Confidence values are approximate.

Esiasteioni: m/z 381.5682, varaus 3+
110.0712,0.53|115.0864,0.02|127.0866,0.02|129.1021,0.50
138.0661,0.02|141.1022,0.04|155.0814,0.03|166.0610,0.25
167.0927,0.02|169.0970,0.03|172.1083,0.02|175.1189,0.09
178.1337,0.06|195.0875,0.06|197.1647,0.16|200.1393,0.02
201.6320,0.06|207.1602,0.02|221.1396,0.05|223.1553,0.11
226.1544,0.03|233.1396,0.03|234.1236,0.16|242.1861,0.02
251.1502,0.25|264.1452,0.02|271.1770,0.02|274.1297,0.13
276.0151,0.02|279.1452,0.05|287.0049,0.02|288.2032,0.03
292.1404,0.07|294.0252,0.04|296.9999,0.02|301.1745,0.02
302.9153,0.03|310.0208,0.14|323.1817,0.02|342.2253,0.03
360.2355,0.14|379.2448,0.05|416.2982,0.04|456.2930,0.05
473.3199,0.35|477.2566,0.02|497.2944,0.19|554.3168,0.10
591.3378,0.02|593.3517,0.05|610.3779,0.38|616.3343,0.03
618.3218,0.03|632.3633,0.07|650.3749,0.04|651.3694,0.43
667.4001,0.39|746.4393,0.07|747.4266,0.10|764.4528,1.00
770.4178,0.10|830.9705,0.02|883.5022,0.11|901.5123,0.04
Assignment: KIHPGHGKRL (99%)
Molecular formula: C51H87N19O11; Bond coverage: 7 of 9; Protein: Large ribosomal subunit protein eL24 (rpl-24, O01868); Location: 12-21; Organism: Caenorhabditis elegans; Precursor neutral mass: 1141.683 Da
Annotated peaks: Imm-H = 110.0712, int(PG-CO) = 127.0866, int(PG) = 155.0814, int(GH-CO) = 167.0927, int(GH) = 195.0875, y3-NH3^2+ = 200.1393, int(IH-CO) = 223.1553, b2 = 242.1861, int(IH) = 251.1502, y2-NH3 = 271.1770, y2 = 288.2032, int(HPG) = 292.1404, y8^3+ = 301.1745, int(HGK) = 323.1817, int(GKR) = 342.2253, b3 = 379.2448, y3 = 416.2982, y4-NH3 = 456.2930, y4 = 473.3199, int(PGHGK) = 477.2566, b9-H2O^2+ = 497.2944, y5-NH3 = 593.3517, y5 = 610.3779, y6-NH3 = 650.3749, y6 = 667.4001, y7-NH3 = 747.4266, y7 = 764.4528, y8 = 901.5123

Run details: Sample source (organism): Caenorhabditis elegans. Conditions of this sample: strain: syp-4::ha(ie29); gfp::cosa-1(meIs8); genotype: HA-tagged SYP-4, GFP-tagged COSA-1; material: meiotic nuclei from germline; time: young adult (48 hours after L1); medium: peptone-enriched nematode growth medium with E. coli OP50; treatment: bait: anti-HA antibody (SYP-4::HA); extract: anti-HA immunoprecipitation, in-gel digestion. Digestion was done with chymotrypsin.